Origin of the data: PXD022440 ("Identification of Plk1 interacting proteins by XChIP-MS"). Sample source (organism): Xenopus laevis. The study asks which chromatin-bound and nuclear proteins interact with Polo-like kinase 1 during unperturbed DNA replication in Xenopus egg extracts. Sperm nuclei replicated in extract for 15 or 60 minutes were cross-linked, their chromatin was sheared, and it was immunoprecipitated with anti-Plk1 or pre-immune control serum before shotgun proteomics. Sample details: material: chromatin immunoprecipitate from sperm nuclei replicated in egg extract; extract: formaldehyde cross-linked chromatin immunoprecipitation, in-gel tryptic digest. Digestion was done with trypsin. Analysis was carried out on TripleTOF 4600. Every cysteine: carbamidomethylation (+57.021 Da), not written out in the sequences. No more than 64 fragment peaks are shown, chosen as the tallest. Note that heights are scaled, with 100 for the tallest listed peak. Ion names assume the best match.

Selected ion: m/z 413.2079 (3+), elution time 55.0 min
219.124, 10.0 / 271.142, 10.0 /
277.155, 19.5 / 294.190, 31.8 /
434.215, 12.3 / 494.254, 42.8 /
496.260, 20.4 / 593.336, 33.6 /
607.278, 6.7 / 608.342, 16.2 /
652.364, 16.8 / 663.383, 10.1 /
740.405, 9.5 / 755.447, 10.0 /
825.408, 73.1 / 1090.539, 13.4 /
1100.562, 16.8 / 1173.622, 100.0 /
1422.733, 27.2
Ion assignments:
| m/z | ion |
|---|---|
| 277.155 | y2-NH3 |
| 434.215 | b4-CH4SO |
| 494.254 | y4 |
| 496.260 | y8++ |
| 593.336 | y5 |
| 740.405 | y6 |
Sequence: M(+15.99)VNHFVAEFK 90%
Mods: oxidation on M1
Calculated mass: 1236.5961 Da
Error: +4.6 ppm
Explained intensity: 29%
Order taken from the database: M1-V2, N3-H4, A7-K10